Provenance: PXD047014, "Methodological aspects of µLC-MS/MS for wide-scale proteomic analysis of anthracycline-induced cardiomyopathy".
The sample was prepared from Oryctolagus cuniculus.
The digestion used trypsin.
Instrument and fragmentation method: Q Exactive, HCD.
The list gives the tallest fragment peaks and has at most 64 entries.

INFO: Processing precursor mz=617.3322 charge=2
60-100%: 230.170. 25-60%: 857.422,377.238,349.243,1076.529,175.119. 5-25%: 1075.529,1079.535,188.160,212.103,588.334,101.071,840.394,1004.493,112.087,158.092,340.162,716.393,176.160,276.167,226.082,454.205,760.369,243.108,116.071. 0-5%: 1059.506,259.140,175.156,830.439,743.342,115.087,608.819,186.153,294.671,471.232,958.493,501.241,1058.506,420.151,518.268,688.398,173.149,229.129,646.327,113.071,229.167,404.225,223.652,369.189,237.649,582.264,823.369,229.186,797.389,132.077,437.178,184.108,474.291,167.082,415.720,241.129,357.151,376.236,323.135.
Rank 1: [+229.1629]-FPNQNQTR
Assignment confidence: 99%
Could also be: nothing close
Modified residues: a TMT 6/10/11-plex tag on the N-terminus
Molecular formula: C50[13C]4H85N16[15N]O16
Error: +2.7 ppm
Intensity explained: 70%
Cleavages seen: 7 of 7
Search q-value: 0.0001
Measured neutral mass: 1232.650 Da
Stretches of unproven order: none
Peak labels: cleaved tag (230.170) | y7 (857.422) | b1 (377.238) | a1 (349.243) | y1 (175.119) | internal PN (212.103) | b3 (588.334) | imm Q (101.071) | y7-17 (840.394) | imm R-17 (112.087) | y1-17 (158.092) | internal PNQ (340.162) | b4 (716.393) | y2 (276.167) | internal PNQN (454.205) | y6 (760.369) | internal NQ (243.108) | y2-17 (259.140) | b5 (830.439) | y6-17 (743.342) | prec-17^2+ (608.819) | b6 (958.493) | y4-17 (501.241) | y4 (518.268) | a4 (688.398) | y5 (646.327) | y3 (404.225) | internal PNQNQ (582.264) | internal PN-28 (184.108) | b2 (474.291) | internal NQN (357.151)